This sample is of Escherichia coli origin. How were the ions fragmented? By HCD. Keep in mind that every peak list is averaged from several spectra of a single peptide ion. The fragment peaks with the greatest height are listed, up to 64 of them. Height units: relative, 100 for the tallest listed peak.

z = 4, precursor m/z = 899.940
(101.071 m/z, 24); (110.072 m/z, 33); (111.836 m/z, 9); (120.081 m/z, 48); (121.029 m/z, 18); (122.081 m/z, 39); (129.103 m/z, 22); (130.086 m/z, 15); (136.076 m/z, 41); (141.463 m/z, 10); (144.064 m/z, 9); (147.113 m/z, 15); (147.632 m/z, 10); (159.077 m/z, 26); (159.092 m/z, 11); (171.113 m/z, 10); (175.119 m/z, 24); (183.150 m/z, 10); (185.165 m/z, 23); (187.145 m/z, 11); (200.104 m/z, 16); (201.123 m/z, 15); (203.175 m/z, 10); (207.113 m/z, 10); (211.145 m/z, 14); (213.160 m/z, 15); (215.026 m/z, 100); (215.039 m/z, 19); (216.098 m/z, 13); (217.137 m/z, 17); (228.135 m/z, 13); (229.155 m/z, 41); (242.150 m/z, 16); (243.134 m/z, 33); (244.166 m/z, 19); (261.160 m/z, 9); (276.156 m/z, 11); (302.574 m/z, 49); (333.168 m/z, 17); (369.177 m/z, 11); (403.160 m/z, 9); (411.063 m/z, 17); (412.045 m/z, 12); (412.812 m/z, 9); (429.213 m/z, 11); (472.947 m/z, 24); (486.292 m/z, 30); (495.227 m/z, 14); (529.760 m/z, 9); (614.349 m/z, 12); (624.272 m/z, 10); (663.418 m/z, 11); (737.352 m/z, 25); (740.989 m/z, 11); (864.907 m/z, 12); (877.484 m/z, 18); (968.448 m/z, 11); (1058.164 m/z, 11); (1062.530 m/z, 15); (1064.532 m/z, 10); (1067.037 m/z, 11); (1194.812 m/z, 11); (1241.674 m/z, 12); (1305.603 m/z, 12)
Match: IENATHAPLDFDTN(+0.98)IATTITAHDAGYIDQPLEK
Probability correct: 60%
Annotated peaks:
mz,ion
147.11,y1
276.16,y2
486.29,y4
614.35,y5
243.13,b2
737.35,b7
369.18,b7²⁺
1062.53,b10
129.10,y1-H2O
130.09,y1-NH3
101.07,immonium Q
110.07,immonium H
120.08,immonium F
136.08,immonium Y